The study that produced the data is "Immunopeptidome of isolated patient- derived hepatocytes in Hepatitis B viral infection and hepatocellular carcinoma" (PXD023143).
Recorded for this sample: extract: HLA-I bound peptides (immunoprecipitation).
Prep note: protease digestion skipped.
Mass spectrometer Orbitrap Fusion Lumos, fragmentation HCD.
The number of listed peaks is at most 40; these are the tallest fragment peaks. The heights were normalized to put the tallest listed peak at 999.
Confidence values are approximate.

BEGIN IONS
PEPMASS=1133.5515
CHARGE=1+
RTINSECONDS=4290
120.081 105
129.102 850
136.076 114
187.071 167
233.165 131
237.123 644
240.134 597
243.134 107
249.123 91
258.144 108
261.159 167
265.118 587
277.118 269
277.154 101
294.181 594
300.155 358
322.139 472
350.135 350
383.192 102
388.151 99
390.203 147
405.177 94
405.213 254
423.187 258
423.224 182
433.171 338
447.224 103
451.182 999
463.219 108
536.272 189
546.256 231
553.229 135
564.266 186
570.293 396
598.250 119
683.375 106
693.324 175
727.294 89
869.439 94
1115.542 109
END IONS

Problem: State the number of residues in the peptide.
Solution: Residue count: 9.

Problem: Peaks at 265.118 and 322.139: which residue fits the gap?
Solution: The residue mass of glycine (G) is 57.021, which matches the gap of 57.021.

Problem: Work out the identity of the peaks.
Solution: y2 +KF (294.181), y3 +E (423.224), y4 +F (570.293), y5 +I (683.375), y7 +GE (869.439), b2 +TY (265.118), b3 +G (322.139), b4 +E (451.182), b5 +I (564.266), y3-H2O (405.213), b4-H2O (433.171), b5-H2O (546.256), b6-H2O (693.324), a2 (237.123), a4 (423.187), a5 (536.272), precursor-H2O (1115.542), int GE (187.071), int IF-CO (233.165), int EK-H2O (240.134), int EI (243.134), int FE-CO (249.123), int EK (258.144), int IF (261.159), int FE (277.118), int GEI (300.155), int YGE (350.135), int EIF (390.203), int GEIF (447.224), int YGEI (463.219), immonium F (120.081), immonium Y (136.076)

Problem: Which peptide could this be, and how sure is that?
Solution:
  TYGEIFEKF (99%)

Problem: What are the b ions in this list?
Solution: b2, b3, b4 and b5.

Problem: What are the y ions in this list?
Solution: y2, y3, y4, y5 and y7.